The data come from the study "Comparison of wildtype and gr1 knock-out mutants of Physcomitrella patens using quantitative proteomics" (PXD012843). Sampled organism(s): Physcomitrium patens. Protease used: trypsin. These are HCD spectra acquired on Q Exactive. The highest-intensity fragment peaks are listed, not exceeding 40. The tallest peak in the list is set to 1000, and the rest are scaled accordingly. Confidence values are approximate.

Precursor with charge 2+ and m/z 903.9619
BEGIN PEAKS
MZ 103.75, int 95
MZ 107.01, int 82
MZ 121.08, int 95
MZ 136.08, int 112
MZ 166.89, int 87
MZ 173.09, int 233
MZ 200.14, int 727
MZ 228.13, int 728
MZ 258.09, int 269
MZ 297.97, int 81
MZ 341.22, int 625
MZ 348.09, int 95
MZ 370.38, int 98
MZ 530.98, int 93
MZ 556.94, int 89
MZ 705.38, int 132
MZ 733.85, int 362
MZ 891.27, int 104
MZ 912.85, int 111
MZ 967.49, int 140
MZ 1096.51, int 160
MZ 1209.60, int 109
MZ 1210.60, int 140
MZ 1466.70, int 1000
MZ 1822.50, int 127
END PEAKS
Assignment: NLIPC(cam)IEFDTVGSVSR
How sure: very likely, 90%
Other contenders: none found
Mods: carbamidomethylation on C5
Mass error: +6.1 ppm
Matched intensity: 75%
Bonds covered: 6 of 15
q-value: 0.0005
Observed mass: 1805.909 Da
Cleavage: one end was not made by the enzyme
Residues the ladder does not order: N1-L2, P4-C5, F8-D9, T10-R16
Marked peaks:
200.14,a2
228.13,b2
258.09,internal-PC(cam)
341.22,b3
705.38,y7
733.85,y13(2+)
967.49,y9
1096.51,y10
1209.60,y11
1210.60,y11 isotope
1466.70,y13